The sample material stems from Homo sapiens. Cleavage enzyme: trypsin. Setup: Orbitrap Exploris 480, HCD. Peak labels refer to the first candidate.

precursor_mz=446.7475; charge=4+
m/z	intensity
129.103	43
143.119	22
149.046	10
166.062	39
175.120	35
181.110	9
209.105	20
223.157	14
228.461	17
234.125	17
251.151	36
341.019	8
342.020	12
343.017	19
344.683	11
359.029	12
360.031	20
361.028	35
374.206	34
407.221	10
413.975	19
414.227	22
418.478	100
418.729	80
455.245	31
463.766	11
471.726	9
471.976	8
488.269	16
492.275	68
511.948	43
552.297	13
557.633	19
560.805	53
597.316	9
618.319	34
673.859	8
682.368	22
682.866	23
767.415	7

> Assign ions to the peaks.
* 175.12 = y1
* 407.22 = y7++
* 463.77 = y8++
* 492.28 = y9++
* 560.81 = y10++
* 374.21 = y10+++
* 618.32 = y11++
* 682.37 = y12++
* 455.25 = y12+++
* 488.27 = y13+++
* 767.42 = y14++
* 511.95 = y14+++
* 557.63 = y15+++
* 418.48 = y15++++
* 251.15 = b2
* 597.32 = y5-NH3
* 552.30 = y10-NH3++
* 673.86 = y12-NH3++
* 223.16 = a2
* 181.11 = internal HA-CO
* 209.11 = internal HA
* 418.73 = y15++++ M+1
* 682.87 = y12++ M+1

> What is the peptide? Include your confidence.
IHAVKDHGLQAPRADR
Posterior probability: 0.99